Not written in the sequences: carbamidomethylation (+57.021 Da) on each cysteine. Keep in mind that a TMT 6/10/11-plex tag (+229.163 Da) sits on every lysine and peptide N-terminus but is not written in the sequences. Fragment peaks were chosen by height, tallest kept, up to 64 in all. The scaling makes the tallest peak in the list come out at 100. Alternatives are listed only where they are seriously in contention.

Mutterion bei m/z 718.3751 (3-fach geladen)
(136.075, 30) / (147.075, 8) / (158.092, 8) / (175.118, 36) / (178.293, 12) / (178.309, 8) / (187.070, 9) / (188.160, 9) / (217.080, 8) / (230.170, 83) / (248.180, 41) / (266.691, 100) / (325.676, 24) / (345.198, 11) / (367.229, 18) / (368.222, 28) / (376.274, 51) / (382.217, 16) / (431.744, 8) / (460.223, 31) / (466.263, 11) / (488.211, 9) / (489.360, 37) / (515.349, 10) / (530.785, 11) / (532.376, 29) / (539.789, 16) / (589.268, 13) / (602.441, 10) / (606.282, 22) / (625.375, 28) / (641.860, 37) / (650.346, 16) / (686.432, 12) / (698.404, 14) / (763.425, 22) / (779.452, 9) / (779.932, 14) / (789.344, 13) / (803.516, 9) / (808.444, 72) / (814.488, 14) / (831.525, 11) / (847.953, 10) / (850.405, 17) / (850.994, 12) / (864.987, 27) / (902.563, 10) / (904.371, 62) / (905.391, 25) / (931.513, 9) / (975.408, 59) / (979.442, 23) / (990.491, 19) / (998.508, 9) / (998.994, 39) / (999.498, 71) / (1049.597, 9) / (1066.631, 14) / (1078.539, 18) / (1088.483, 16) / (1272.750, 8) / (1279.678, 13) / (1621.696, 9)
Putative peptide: DDEEADAIYAALDKR (confident, 99%)
Mods: only the fixed ones
Elemental formula: C87[13C]8H151N21[15N]2O33
Calculated mass: 2152.1054 Da
Bond coverage: 11 of 14
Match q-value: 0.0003
Order not fixed by the main ion series: E4-A5, A11-D13
Fragment assignments: y_2^2 266.691, intact tag 230.170, b_6 904.371, b_7 975.408, y_1 175.118, b_2 460.223, Y immonium 136.075, y_2 532.376, y_9^2 625.375, b_8 1088.483, y_5-NH3 814.488, b_3 589.268, b_5 789.344, y_5 831.525, b_1 345.198, y_2-NH3 515.349, y_6 902.563, y_1-NH3 158.092
Looks chimeric with: HPEGIVSEVEMLSSQER, 3+, precursor 719.37. Ions: y_5 606.282, b_4 650.346, b_5 763.425, y_7 850.405

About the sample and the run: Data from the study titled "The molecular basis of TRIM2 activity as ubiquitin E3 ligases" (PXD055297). The study covers Homo sapiens and Mus musculus. Conditions of this sample: method: TMT isobaric labelling, high pH reversed-phase fractionation, nanoLC-MS/MS DDA; fraction: fraction 7. The proteins underwent trypsin digestion. Fragment ions were generated by HCD.